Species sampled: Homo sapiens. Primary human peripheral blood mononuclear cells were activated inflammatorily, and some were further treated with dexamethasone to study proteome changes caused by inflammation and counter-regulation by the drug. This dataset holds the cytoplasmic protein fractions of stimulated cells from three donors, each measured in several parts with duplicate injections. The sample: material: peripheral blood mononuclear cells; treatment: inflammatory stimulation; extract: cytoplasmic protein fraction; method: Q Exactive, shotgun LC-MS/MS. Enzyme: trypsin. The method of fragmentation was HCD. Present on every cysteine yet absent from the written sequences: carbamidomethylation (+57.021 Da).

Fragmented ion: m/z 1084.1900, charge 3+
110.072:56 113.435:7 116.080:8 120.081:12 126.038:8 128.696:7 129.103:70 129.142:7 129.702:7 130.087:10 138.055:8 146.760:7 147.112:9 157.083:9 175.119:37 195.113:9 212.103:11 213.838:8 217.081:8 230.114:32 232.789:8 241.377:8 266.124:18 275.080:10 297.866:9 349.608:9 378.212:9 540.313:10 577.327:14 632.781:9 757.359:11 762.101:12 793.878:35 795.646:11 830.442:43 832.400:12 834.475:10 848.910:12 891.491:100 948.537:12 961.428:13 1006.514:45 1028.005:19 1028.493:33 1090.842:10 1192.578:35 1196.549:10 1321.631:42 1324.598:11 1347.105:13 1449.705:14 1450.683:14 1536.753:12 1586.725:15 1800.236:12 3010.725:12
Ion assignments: 110.072: Imm-H; 120.081: Imm-F; 175.119: y1; 212.103: int(TQ-H2O); 217.081: int(TD); 230.114: int(TQ); 266.124: int(QH); 540.313: b5-H2O; 577.327: y5; 793.878: y13++; 834.475: y7; 848.910: y14-H2O++; 891.491: y8; 1006.514: y9; 1028.005: y18++; 1192.578: y10; 1196.549: b10; 1321.631: y11; 1324.598: b12; 1347.105: y23++; 1449.705: y12; 1536.753: b14; 1586.725: y13
Sequence: KTQTVCN[+0.9840]FTDGALVQHQEWDGKESTITR 35% / KTQTVCNFTDGALVQ[+0.9840]HQEWDGKESTITR 35% / KTQTVCNFTDGALVQHQEWDGKESTITR isolated at M+1 15%
Organism: Homo sapiens; Measured neutral mass: 3249.548 Da